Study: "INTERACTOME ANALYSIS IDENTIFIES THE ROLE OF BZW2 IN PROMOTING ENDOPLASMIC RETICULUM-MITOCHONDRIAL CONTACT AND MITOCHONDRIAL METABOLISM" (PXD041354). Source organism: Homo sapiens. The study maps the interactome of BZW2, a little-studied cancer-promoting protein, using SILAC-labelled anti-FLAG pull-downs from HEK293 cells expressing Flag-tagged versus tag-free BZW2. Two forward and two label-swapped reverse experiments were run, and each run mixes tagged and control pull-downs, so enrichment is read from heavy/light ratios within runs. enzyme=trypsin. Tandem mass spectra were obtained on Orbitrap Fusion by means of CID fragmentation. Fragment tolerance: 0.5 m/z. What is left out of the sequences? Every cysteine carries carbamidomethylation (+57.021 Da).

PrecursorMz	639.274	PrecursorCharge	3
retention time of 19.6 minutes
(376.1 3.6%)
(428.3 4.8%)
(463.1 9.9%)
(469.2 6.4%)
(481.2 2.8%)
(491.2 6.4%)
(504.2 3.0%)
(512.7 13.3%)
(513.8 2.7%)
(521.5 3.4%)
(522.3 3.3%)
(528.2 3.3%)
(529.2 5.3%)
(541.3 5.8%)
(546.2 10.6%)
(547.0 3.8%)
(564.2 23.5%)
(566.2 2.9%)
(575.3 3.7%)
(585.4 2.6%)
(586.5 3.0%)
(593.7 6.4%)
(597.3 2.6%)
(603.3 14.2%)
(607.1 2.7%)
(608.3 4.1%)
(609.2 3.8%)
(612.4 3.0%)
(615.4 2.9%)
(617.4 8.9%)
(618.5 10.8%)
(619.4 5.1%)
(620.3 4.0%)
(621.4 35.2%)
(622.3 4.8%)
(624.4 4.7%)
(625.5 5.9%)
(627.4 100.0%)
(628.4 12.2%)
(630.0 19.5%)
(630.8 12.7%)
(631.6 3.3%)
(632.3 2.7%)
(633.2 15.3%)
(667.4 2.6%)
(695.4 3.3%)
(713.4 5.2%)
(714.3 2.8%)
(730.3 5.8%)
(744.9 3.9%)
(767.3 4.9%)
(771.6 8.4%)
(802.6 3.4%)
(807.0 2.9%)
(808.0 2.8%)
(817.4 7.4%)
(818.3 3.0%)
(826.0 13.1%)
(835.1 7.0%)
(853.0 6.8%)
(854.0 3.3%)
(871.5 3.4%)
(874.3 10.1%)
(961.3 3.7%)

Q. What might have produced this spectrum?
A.
1) SCSGVEFSTSGSSNTDTGK(+8) (very strong)

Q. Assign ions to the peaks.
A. 633.2 -> precursor-H2O+++ | 512.7 -> b10-H2O++ | 826.0 -> y17-H2O++ | 874.3 -> y9 | 463.1 -> a5 | 817.4 -> y8 | 491.2 -> b5 | 730.3 -> y7 | 529.2 -> y5 | 767.3 -> b7 | 961.3 -> y10 | 818.3 -> y8 M+1

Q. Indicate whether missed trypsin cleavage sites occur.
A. None were missed.

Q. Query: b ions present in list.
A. b5 and b7.

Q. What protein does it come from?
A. Non-selective voltage-gated ion channel VDAC2 (VDAC2, P45880), residues 46 to 64.